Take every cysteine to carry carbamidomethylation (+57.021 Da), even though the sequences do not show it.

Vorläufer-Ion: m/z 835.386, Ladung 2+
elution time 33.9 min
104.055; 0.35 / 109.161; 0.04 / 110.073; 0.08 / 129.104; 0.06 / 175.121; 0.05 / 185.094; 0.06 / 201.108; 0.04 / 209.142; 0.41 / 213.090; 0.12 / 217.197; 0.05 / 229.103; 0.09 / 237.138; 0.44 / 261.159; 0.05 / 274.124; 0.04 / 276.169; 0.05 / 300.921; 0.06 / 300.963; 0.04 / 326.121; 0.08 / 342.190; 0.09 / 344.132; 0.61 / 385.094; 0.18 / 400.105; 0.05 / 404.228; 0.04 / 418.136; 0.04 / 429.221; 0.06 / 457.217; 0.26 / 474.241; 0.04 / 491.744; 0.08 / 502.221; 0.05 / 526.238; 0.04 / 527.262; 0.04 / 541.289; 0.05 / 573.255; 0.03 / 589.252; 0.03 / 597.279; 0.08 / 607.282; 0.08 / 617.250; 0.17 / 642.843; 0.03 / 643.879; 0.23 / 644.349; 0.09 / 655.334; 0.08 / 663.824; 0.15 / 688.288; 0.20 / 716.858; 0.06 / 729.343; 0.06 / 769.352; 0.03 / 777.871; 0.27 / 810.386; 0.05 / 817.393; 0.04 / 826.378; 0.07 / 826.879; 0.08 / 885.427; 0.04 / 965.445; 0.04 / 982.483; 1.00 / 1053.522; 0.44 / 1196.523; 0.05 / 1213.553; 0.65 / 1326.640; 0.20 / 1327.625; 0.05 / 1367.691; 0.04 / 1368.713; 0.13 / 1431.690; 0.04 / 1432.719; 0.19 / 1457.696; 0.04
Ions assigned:
104.055 immonium M
110.073 immonium H
175.121 y1
185.094 a2
201.108 int. PM-CO
213.090 b2
229.103 int. PM
274.124 int. LC
276.169 y2
326.121 b3-H2O
342.190 int. PML
344.132 b3
404.228 y3
429.221 a4
457.217 b4
491.744 y8 2+
502.221 int. PMLC
527.262 y9 2+
541.289 y4
573.255 int. PMLCA
589.252 a5
607.282 y10 2+
617.250 b5
655.334 y5
663.824 y11 2+
688.288 b6
729.343 y12 2+
769.352 y13-NH3 2+
777.871 y13 2+
826.378 p-H2O 2+
826.879 p-NH3 2+
885.427 y7
982.483 y8
1053.522 y9
1196.523 y10-NH3
1213.553 y10
1326.640 y11
Potential peptides: {"DPMLCAPTENHQTR": 0.99}
PTMs: only the fixed ones; Elemental formula: C67H108N22O24S2; Monoisotopic mass: 1668.7348 Da; Matched intensity: 69%; Residues the ladder does not order: T8-E9

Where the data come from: The protease used was trypsin. Instrument used: Q Exactive HF-X. Fragmentation used: HCD.